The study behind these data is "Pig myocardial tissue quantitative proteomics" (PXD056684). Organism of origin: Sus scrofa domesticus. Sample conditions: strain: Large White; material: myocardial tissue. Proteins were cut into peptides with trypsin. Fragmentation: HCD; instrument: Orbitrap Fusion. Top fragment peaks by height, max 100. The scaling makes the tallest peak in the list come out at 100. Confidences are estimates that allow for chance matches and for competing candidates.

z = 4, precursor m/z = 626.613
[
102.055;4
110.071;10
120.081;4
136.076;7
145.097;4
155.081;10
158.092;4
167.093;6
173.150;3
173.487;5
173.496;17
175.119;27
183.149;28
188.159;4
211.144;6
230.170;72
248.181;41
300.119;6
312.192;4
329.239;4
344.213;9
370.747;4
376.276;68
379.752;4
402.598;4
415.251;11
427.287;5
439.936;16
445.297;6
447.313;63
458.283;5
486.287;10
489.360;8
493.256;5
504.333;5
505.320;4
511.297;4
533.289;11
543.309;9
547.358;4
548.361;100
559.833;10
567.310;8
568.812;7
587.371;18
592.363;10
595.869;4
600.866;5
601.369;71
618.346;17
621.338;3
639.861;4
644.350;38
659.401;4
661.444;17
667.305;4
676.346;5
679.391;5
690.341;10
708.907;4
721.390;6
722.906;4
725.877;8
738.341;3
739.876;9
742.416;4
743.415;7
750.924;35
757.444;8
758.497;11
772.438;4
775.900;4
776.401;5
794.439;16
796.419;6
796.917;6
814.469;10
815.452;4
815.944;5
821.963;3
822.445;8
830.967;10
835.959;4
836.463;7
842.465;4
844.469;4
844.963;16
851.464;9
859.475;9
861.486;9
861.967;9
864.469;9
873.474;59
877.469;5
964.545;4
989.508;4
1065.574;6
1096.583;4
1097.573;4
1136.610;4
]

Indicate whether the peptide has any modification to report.
Yes. Mods: a TMT 6/10/11-plex tag on the N-terminus, a TMT 6/10/11-plex tag on K8 and a TMT 6/10/11-plex tag on K19.

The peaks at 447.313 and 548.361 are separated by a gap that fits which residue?
Delta = 101.048; match: threonine (T) (residue mass 101.048).

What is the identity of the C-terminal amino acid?
Residue: lysine (K).

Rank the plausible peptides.
(+229.16)-NAAGTISK(+229.16)PSDSTGPITAK(+229.16)
Certainty: 0.99
Next best: none

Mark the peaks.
[(155.08, "int(GP)"), (183.15, "int(PI-CO)"), (211.14, "int(PI)"), (230.17, "cleaved tag"), (300.12, "int(PSD)"), (312.19, "int(PIT)"), (344.21, "b1"), (370.75, "y5-H2O++"), (376.28, "y1"), (379.75, "y5++"), (415.25, "b2"), (427.29, "int(SK(+229.16)-H2O)"), (445.30, "int(SK(+229.16))"), (447.31, "y2"), (486.29, "b3"), (543.31, "b4"), (548.36, "y3"), (592.36, "b8-H2O++"), (601.37, "b8++"), (644.35, "b5"), (661.44, "y4"), (742.42, "b11-NH3++"), (750.92, "b11++"), (757.44, "b6"), (758.50, "y5"), (794.44, "b12++"), (835.96, "b13-H2O++"), (836.46, "b13-H2O++ isotope"), (844.47, "b7"), (844.96, "b13++"), (864.47, "b14-H2O++"), (873.47, "b14++")]

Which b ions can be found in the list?
b1, b2, b3, b4, b5, b6, b7, b8, b11, b12, b13 and b14.

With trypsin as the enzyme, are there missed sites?
No, none.